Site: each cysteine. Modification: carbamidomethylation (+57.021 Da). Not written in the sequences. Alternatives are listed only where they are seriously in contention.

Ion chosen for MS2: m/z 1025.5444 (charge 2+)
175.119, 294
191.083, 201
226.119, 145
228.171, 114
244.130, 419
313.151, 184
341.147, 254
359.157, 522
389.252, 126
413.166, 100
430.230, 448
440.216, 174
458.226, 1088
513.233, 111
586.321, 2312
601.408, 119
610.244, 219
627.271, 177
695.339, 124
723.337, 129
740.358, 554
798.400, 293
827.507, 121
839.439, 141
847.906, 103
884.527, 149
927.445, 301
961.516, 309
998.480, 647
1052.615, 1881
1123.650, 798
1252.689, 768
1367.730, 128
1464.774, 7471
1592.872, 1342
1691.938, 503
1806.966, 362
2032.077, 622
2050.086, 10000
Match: KDDVKPDEAPAGPELVTLR
Confidence in the match: very strong
PTMs: none | Monoisotopic mass: 2049.0742 Da | Error: +0.0 ppm | Intensity explained: 91% | Protein match: Multifunctional 2-oxoglutarate metabolism enzyme (kgd, A0ABY3YYC2) | Location: 150-168 | Precursor neutral mass: 2049.074 Da
Assignments:
175.119, 294 (y_1)
191.083, 201 (n/a)
226.119, 145 (b_2-H2O)
228.171, 114 (int VK)
244.130, 419 (b_2)
313.151, 184 (n/a)
341.147, 254 (b_3-H2O)
359.157, 522 (b_3)
389.252, 126 (y_3)
413.166, 100 (int PDEA)
430.230, 448 (a_4)
440.216, 174 (b_4-H2O)
458.226, 1088 (b_4)
513.233, 111 (n/a)
586.321, 2312 (b_5)
601.408, 119 (y_5)
610.244, 219 (n/a)
627.271, 177 (n/a)
695.339, 124 (n/a)
723.337, 129 (n/a)
740.358, 554 (n/a)
798.400, 293 (b_7)
827.507, 121 (y_7)
839.439, 141 (n/a)
847.906, 103 (n/a)
884.527, 149 (y_8)
927.445, 301 (b_8)
961.516, 309 (n/a)
998.480, 647 (b_9)
1052.615, 1881 (y_10)
1123.650, 798 (y_11)
1252.689, 768 (y_12)
1367.730, 128 (y_13)
1464.774, 7471 (y_14)
1592.872, 1342 (y_15)
1691.938, 503 (y_16)
1806.966, 362 (y_17)
2032.077, 622 (n/a)
2050.086, 10000 (parent)

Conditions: Sample: Streptomyces rimosus subsp. rimosus. Sample conditions: material: cells. Digestion protease: trypsin. Run on Q Exactive HF. Fragments with a clear isotope pattern were recalculated as singly charged ions.